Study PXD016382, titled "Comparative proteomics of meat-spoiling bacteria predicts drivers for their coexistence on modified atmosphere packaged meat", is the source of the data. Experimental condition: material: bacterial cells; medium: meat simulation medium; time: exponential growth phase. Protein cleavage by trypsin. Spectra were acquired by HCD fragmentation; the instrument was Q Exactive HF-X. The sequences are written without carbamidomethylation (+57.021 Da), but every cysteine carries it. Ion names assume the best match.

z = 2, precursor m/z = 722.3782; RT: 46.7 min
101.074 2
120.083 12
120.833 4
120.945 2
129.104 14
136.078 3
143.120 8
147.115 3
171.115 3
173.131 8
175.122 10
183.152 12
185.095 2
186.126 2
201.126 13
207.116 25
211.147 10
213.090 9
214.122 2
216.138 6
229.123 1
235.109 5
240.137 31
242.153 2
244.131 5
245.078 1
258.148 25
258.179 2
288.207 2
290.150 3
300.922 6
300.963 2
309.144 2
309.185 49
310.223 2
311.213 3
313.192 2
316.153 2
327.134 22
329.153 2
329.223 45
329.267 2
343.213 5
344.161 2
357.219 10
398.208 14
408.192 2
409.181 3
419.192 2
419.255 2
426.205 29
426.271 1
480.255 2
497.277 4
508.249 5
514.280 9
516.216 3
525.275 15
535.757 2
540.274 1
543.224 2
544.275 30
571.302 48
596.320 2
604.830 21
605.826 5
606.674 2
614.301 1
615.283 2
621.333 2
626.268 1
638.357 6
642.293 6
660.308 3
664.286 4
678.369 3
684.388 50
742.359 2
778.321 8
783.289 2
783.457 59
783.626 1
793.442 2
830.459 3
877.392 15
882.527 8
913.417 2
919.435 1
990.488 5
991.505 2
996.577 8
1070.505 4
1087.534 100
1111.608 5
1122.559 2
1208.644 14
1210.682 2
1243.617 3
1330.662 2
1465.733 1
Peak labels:
175.122  y1
290.150  y2
419.192  y3
664.286  y5
778.321  y6
877.392  y7
990.488  y8
1087.534  y9
544.275  y9^2
1243.617  y11
1330.662  y12
201.126  b2
258.148  b3
357.219  b4
1070.505  y9-17
535.757  y9-17^2
240.137  b3-18
173.131  a2
329.223  a4
244.131  int. SGV
Proposed sequence: ISGVPIVNNMEDR
Est. probability: 99%
PTMs: none
Elemental formula: C60H102N18O21S
Calculated monoisotopic mass: 1442.7188 Da
Bond coverage: 11 of 12
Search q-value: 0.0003
Species: Carnobacterium maltaromaticum
Residues whose order the peaks leave open: N9-M10